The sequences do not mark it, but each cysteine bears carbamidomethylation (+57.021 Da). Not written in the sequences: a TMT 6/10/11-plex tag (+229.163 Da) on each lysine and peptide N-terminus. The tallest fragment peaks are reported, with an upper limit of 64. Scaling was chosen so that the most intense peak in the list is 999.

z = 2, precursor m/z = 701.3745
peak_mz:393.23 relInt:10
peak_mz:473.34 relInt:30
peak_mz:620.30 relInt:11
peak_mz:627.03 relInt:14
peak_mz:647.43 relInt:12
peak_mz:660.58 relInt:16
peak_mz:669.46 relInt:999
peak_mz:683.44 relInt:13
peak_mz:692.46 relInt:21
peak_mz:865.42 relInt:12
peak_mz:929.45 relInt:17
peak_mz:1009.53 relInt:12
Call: YSM[+15.9949]QSSPK [90%]
Cleavages seen: 2 of 7
Taxon: Mus musculus
Residues whose order the peaks leave open: S2-S6, P7-K8
Labelled peaks:
393.23	b1
473.34	y2
692.46	p-H2O^2
929.45	b6

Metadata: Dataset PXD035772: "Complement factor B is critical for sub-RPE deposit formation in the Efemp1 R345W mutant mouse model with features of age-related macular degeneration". Organism of origin: Mus musculus. Whole eyes minus lens; reduction, alkylation, ethanol-chloroform precipitation, trypsin digestion, TMT11 labelling, pooled, high-pH reversed-phase fractionation into 12 fractions, SPS-MS3 on Orbitrap Fusion Lumos. Enzyme: trypsin. Instrument and fragmentation method: Orbitrap Fusion Lumos, CID. MS2 resolution: low (0.5 m/z tolerance).